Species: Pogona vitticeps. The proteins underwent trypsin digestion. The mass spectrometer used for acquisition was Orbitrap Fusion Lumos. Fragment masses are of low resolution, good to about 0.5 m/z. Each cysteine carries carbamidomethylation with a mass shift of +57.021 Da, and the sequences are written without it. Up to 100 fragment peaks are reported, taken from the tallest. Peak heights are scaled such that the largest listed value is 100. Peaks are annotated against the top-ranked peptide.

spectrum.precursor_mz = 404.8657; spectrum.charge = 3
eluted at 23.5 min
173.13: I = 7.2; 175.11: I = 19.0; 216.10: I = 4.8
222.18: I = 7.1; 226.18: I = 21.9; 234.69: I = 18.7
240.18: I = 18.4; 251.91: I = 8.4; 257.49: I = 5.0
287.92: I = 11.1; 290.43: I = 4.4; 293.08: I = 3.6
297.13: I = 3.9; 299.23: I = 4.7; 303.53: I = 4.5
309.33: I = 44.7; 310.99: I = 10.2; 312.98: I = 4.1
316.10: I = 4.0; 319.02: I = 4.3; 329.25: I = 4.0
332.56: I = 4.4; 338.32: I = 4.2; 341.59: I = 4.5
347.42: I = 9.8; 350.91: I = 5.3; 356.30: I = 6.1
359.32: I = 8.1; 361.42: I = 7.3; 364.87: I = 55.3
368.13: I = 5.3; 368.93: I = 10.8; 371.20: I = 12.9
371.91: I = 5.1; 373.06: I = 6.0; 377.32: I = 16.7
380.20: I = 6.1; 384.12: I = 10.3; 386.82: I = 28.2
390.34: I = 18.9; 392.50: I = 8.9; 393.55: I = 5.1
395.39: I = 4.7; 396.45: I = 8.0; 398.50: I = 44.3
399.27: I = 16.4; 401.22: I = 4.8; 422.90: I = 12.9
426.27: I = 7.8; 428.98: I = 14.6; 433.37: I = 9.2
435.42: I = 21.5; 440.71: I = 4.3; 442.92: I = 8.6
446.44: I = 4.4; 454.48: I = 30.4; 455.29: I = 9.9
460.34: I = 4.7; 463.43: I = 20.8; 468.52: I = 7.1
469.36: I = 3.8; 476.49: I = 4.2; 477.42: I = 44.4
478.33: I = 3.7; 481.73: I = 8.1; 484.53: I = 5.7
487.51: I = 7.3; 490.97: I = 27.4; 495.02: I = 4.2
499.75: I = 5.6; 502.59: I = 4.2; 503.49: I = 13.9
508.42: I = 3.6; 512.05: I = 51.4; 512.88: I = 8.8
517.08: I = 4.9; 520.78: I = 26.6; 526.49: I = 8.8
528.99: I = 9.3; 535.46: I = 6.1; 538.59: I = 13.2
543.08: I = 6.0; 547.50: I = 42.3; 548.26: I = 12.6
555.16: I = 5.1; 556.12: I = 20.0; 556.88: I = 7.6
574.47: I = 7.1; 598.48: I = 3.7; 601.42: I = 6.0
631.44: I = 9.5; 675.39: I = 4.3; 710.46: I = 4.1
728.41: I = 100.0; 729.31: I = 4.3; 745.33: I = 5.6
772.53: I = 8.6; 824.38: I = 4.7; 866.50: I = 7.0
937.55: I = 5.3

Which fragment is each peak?
175.11 (y1 +R), 234.69 (y3 2+ +HR), 377.32 (y5 2+ +RE), 463.43 (y7 2+ +GD), 520.78 (y8 2+ +D), 173.13 (b2 +TA), 745.33 (b7), 454.48 (y7-H2O 2+), 547.50 (y9-H2O 2+)

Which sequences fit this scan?
TADGDREHRR
Match confidence: 0.98
Other possibilities: n/a

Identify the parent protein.
Voltage-dependent P/Q-type calcium channel subunit alpha (CACNA1A, A0ABM5FLY4), residues 1031 to 1040.

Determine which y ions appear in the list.
y1, y3, y5, y7 and y8.